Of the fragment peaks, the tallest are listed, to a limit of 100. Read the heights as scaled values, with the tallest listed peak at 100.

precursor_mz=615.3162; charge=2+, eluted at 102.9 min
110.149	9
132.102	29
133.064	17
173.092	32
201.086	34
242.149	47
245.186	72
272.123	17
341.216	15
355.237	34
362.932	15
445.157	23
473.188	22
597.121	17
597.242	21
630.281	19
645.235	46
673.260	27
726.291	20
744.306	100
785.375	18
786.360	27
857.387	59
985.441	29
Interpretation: AEADEEVLQIL
ID confidence: 99%
Runners-up: n/a
PTMs: none | Monoisotopic mass: 1228.6187 Da | Mass error: -0.7 ppm | Bond coverage: 7 of 10 | Neutral mass: 1228.618 Da | Cleavage: one end was not made by the enzyme | Residues the ladder does not order: A1-E2, D4-E6
Assigned peaks:
mz,ion
132.102,y1
173.092,a2
201.086,b2
242.149,internal LQ
245.186,y2
272.123,b3
341.216,internal VLQ
445.157,internal EADE
473.188,internal DEEV
645.235,b6
726.291,b7-H2O
744.306,b7
857.387,b8
985.441,b9

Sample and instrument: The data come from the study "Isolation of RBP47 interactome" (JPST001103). Sample: Arabidopsis thaliana. Sample details: material: leaf; extract: anti-GFP immunoprecipitate, on-bead tryptic digest. The protease used was trypsin. Note that the instrument was LTQ Orbitrap.